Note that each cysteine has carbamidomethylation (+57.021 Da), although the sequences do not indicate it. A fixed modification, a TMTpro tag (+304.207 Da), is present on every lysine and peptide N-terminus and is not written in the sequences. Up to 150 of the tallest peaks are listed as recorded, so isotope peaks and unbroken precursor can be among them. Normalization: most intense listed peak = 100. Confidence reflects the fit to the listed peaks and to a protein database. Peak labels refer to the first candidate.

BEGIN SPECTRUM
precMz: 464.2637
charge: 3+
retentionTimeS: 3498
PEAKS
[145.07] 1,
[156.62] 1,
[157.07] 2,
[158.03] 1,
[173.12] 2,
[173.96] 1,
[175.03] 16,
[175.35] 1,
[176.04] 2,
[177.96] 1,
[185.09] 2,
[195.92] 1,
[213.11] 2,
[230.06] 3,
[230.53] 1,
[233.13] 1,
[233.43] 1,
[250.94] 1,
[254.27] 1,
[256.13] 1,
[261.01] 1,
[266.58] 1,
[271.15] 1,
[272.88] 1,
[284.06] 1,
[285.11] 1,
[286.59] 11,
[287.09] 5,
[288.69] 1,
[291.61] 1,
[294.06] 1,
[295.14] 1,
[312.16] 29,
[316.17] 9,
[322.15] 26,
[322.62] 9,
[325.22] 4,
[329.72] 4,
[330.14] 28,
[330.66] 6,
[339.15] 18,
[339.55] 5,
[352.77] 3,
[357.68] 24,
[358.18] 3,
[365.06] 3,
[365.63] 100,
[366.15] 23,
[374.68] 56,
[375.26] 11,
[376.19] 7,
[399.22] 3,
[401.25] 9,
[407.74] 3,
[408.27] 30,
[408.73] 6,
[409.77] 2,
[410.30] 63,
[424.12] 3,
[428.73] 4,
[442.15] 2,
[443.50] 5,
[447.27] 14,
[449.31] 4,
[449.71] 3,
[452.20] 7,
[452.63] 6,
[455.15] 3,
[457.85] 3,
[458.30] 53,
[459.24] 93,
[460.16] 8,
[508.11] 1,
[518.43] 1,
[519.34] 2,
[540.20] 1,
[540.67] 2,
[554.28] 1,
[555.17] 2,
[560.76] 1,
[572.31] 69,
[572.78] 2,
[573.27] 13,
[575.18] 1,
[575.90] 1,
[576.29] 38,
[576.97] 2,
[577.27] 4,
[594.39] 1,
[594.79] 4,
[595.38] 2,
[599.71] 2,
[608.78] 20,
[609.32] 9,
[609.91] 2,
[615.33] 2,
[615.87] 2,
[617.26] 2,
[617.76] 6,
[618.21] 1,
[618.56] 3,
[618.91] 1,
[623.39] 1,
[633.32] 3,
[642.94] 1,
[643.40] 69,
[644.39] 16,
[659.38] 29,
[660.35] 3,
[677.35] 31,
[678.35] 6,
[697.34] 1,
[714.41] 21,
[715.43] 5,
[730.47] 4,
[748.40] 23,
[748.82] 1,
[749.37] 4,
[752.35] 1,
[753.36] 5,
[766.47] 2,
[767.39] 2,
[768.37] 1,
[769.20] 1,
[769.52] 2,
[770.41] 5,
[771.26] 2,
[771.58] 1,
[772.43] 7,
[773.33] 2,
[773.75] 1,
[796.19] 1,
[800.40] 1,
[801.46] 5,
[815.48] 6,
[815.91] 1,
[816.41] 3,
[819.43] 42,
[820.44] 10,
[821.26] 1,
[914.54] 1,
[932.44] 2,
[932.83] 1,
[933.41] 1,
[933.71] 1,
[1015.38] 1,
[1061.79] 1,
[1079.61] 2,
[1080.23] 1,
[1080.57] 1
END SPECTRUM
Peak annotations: 365.63 is b(5)-H2O²⁺ | 459.24 is y(3) | 643.40 is y(5) | 572.31 is y(4) | 410.30 is b(6)²⁺ | 374.68 is b(5)²⁺ | 458.30 is p-H2O³⁺ | 819.43 is b(6) | 576.29 is b(3) | 677.35 is b(4) | 408.27 is y(7)²⁺ | 312.16 is y(2) | 659.38 is b(4)-H2O | 322.15 is y(5)²⁺ | 357.68 is y(6)²⁺ | 748.40 is b(5) | 714.41 is y(6) | 608.78 is b(9)²⁺ | 339.15 is b(4)²⁺ or y(9)³⁺ | 644.39 is y(5) M+1 | 175.03 is y(1) | 447.27 is b(2) | 286.59 is y(4)²⁺ | 820.44 is b(6) M+1 | 401.25 is b(6)-H2O²⁺ | 460.16 is y(3) M+1 | 678.35 is b(4) M+1 | 815.48 is y(7) | 715.43 is y(6) M+1 | 801.46 is b(6)-H2O | 660.35 is b(4)-H2O M+1
Leading candidate: AAETAALFHR
Confidence: very high, 99%
Molecular formula: C56[13C]7H100N16[15N]2O17
Backbone bonds with an ion: 8 of 9
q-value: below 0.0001
Source protein: DUF4034 domain-containing protein (KY5_1539c, A0A291Q4Z6)
Order taken from the database: A1-A2

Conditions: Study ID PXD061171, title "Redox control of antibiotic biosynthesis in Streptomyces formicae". Species: Streptomyces formicae. Cleavage enzyme: trypsin. MS/MS on Orbitrap Eclipse, fragmentation by CID. Low-resolution MS/MS; allow 0.5 m/z on fragment masses.